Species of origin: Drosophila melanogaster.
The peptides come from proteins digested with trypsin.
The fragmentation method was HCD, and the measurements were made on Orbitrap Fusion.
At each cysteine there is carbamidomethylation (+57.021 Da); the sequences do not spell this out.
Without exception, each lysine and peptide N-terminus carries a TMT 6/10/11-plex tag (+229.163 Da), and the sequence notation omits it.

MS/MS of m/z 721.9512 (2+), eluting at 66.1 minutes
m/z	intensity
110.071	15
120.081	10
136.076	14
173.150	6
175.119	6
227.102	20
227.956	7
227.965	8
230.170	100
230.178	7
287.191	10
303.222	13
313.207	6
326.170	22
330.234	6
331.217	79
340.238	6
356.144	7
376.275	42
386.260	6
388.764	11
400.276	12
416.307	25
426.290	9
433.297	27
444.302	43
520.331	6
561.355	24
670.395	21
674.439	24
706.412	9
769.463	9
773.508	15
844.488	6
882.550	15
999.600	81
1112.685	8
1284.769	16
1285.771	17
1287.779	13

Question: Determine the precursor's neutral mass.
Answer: 1441.888 Da, found by subtracting 1.00728 from the m/z and multiplying the difference by 2.

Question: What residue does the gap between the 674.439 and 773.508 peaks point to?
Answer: The gap equals 99.069 and corresponds to valine (V), which has a residue mass of 99.068.

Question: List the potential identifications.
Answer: TIPEVLQGK
Chance of being right: 0.99

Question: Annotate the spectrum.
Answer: 376.275 is y1 +K | 433.297 is y2 +G | 561.355 is y3 +Q | 674.439 is y4 +L | 773.508 is y5 +V | 999.600 is y7 +PE | 1112.685 is y8 +I | 331.217 is b1 +T | 444.302 is b2 +I | 670.395 is b4 +PE | 769.463 is b5 +V | 882.550 is b6 +L | 426.290 is b2-H2O | 303.222 is a1 | 416.307 is a2 | 227.102 is int PE | 326.170 is int PEV | 230.170 is cleaved tag

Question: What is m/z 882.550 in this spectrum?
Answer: The signal at m/z 882.550 corresponds to b6, namely the first 6 residues (TIPEVL), charge 1+.

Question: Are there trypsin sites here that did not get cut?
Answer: None present.